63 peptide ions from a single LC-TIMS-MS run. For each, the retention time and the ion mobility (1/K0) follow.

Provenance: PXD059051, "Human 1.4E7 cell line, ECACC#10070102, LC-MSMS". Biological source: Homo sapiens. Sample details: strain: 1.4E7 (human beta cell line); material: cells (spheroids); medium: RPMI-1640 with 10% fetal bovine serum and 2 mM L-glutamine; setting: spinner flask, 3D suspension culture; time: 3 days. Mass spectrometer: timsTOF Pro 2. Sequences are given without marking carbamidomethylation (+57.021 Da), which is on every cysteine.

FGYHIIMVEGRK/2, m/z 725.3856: 22.8 min, 1/K0 0.996
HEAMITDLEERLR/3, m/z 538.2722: 29.6 min, 1/K0 0.824
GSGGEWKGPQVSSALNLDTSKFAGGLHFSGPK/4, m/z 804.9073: 33.9 min, 1/K0 1.031
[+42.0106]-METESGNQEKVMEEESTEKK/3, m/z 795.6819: 16.4 min, 1/K0 0.996
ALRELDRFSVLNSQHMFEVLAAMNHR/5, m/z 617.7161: 39.6 min, 1/K0 0.878
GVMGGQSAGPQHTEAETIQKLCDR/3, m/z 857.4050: 20.8 min, 1/K0 1.041
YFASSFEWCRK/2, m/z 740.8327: 27.0 min, 1/K0 1.021
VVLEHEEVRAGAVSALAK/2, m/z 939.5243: 20.1 min, 1/K0 1.176
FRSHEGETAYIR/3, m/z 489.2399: 9.4 min, 1/K0 0.784
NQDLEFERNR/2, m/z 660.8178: 12.2 min, 1/K0 0.933
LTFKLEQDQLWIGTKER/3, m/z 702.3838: 32.9 min, 1/K0 0.949
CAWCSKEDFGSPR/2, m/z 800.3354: 16.8 min, 1/K0 1.037
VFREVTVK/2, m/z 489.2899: 11.1 min, 1/K0 0.802
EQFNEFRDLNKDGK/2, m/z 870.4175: 18.0 min, 1/K0 1.055
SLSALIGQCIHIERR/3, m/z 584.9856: 31.0 min, 1/K0 0.843
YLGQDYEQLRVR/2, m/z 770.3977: 22.8 min, 1/K0 1.030
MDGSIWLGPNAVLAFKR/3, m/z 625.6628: 39.2 min, 1/K0 0.884
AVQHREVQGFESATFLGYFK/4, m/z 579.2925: 34.3 min, 1/K0 0.872
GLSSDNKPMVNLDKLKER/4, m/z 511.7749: 19.6 min, 1/K0 0.808
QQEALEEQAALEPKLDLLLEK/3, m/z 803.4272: 37.8 min, 1/K0 1.055
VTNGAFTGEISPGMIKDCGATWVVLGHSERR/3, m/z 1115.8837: 34.1 min, 1/K0 1.236
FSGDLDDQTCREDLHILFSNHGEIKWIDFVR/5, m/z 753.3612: 40.1 min, 1/K0 0.950
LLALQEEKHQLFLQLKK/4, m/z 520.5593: 29.3 min, 1/K0 0.762
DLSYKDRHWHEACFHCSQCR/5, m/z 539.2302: 13.3 min, 1/K0 0.827
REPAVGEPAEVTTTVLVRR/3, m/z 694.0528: 23.5 min, 1/K0 0.965
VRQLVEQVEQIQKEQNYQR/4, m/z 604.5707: 23.8 min, 1/K0 0.836
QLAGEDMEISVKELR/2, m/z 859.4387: 28.0 min, 1/K0 1.110
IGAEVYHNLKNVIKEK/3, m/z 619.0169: 21.7 min, 1/K0 0.873
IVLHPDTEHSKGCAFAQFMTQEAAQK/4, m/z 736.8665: 28.8 min, 1/K0 0.961
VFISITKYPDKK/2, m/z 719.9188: 19.5 min, 1/K0 1.013
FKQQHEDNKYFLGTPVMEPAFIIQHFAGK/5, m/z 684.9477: 39.3 min, 1/K0 0.944
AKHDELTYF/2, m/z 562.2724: 21.4 min, 1/K0 0.865
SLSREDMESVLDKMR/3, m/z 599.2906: 30.6 min, 1/K0 0.872
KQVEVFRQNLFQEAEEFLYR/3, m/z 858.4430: 42.0 min, 1/K0 0.960
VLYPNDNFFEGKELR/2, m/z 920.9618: 31.1 min, 1/K0 1.166
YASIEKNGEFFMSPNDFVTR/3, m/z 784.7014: 34.6 min, 1/K0 0.908
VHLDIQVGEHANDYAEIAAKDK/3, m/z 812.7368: 25.6 min, 1/K0 1.045
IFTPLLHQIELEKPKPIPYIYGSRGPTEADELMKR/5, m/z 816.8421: 34.5 min, 1/K0 1.021
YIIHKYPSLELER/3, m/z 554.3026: 23.0 min, 1/K0 0.848
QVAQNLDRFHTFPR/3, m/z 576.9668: 21.0 min, 1/K0 0.826
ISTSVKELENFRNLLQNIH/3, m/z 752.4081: 39.7 min, 1/K0 0.974
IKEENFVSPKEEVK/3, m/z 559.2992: 13.2 min, 1/K0 0.857
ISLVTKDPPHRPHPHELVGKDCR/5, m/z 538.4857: 10.8 min, 1/K0 0.860
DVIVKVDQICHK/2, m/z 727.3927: 18.2 min, 1/K0 0.999
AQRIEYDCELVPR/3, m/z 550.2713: 21.8 min, 1/K0 0.844
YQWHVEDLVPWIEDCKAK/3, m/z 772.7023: 39.2 min, 1/K0 1.014
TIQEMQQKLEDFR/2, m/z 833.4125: 29.5 min, 1/K0 1.102
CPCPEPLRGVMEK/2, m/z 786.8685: 19.8 min, 1/K0 1.006
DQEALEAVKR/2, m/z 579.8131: 11.3 min, 1/K0 0.881
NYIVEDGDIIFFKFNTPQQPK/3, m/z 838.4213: 39.4 min, 1/K0 1.035
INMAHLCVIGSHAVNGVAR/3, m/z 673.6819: 26.2 min, 1/K0 0.969
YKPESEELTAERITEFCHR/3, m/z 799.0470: 23.7 min, 1/K0 0.945
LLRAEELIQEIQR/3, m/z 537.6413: 34.6 min, 1/K0 0.817
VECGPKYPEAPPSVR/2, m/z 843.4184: 15.7 min, 1/K0 1.034
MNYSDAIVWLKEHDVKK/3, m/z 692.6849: 33.8 min, 1/K0 0.923
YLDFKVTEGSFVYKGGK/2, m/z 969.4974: 30.1 min, 1/K0 1.167
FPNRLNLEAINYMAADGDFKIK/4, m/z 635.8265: 37.5 min, 1/K0 0.912
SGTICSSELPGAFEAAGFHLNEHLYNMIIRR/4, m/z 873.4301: 40.7 min, 1/K0 1.048
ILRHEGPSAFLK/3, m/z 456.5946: 16.0 min, 1/K0 0.758
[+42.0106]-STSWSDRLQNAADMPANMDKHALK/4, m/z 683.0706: 30.2 min, 1/K0 0.878
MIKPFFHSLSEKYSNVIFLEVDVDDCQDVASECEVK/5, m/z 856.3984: 38.3 min, 1/K0 1.026
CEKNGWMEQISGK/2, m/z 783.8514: 20.9 min, 1/K0 1.004
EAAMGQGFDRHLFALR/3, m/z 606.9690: 30.1 min, 1/K0 0.849